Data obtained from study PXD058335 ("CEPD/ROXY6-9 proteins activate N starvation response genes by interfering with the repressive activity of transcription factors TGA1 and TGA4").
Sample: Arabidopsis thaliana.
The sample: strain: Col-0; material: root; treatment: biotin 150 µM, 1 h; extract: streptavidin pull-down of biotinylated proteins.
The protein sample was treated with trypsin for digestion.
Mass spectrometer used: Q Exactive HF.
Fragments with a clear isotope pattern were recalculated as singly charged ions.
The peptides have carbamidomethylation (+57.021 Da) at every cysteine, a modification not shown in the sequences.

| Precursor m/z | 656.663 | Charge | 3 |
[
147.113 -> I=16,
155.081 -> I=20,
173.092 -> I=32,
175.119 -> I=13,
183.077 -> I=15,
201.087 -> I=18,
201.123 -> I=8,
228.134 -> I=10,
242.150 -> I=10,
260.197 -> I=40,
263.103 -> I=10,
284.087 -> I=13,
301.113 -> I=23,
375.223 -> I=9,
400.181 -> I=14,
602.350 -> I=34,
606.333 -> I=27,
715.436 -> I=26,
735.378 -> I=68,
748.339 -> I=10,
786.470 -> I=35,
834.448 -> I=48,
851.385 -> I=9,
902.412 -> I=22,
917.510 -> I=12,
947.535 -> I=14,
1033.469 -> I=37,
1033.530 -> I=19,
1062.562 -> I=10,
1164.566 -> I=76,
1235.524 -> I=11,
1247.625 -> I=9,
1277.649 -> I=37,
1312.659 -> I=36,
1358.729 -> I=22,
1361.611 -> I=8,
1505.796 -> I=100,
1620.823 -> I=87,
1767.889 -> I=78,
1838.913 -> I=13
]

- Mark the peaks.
  147.113,y1 +K
260.197,y2 +L
375.223,y3 +D
602.350,y5 +NL
715.436,y6 +I
786.470,y7 +A
917.510,y8 +M
1358.729,y12
1505.796,y13 +F
1620.823,y14 +D
1767.889,y15 +F
1838.913,y16 +A
201.087,b2 +EA
183.077,b2-18
748.339,b6-18
902.412,b8-18
1235.524,b11-18
173.092,a2
155.081,int PG
228.134,int IN
263.103,int FD

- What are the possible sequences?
  EAFDFRPGMMAINLDLK
Match probability: 99%
Other contenders: none

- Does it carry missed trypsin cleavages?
  There are none.

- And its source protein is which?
  S-adenosylmethionine synthase 3 (METK3, Q9SJL8), residues 339 to 355.

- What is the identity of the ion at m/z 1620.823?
  It is y14 at m/z 1620.823: the last 14 residues (DFRPGMMAINLDLK), charge 1+.

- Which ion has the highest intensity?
  The signal at m/z 1505.796 is annotated y13: the last 13 residues (FRPGMMAINLDLK), charge 1+.